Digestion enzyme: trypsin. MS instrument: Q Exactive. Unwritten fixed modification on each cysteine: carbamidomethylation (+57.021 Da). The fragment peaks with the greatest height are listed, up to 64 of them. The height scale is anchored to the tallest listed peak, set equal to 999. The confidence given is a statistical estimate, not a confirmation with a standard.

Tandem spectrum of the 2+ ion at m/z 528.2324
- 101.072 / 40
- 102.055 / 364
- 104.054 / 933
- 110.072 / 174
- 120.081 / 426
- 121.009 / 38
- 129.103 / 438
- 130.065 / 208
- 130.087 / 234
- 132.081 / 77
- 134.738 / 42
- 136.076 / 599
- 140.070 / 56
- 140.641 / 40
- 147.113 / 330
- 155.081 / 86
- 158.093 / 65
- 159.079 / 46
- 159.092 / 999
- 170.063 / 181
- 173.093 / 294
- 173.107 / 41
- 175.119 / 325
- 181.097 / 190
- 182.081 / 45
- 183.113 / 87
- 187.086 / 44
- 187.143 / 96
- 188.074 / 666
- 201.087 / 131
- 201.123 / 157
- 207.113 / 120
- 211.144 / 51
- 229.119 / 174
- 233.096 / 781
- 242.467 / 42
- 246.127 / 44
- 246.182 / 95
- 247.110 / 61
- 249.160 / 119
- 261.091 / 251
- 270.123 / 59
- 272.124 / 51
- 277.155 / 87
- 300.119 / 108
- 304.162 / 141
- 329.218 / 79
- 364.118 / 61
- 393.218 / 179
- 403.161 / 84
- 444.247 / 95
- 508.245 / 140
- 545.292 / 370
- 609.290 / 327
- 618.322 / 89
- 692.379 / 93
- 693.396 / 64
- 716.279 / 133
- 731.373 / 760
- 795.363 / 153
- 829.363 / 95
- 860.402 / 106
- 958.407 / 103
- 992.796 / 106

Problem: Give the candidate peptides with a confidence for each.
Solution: MEWTDM[+15.9949]VK, near certain, 99%

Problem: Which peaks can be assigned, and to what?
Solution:
mz,ion
102.055,E immonium
104.054,M immonium
129.103,y1-H2O
130.087,y1-NH3
147.113,y1
159.092,W immonium
233.096,a2
246.182,y2
261.091,b2
329.218,y3-CH4SO
364.118,int(TDM[+15.9949])
393.218,y3
403.161,int(WTD)
444.247,y4-CH4SO
508.245,y4
545.292,y5-CH4SO
609.290,y5
731.373,y6-CH4SO
795.363,y6

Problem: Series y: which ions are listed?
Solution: y1, y2, y3, y4, y5 and y6.